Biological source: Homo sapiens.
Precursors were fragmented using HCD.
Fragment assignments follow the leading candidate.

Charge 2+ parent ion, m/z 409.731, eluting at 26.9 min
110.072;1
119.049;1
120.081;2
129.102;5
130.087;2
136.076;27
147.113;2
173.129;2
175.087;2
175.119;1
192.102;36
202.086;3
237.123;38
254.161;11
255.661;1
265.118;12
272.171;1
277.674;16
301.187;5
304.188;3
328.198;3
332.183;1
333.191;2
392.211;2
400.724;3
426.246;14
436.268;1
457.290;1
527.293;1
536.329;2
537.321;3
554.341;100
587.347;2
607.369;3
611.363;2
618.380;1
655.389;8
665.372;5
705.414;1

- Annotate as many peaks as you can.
  y_1 = 147.113; y_3 = 301.187; y_4 = 457.290; y_5 = 554.341; y_5++ = 277.674; y_6 = 655.389; y_6++ = 328.198; b_2 = 265.118; y_1-H2O = 129.102; y_1-NH3 = 130.087; a_2 = 237.123; p-H2O++ = 400.724; internal PR = 254.161; immonium Y = 136.076

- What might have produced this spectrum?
  * YTPRPGK (prob. 99%)

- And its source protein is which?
  E3 ubiquitin-protein ligase UBR5 (UBR5, O95071), residues 2514 to 2520.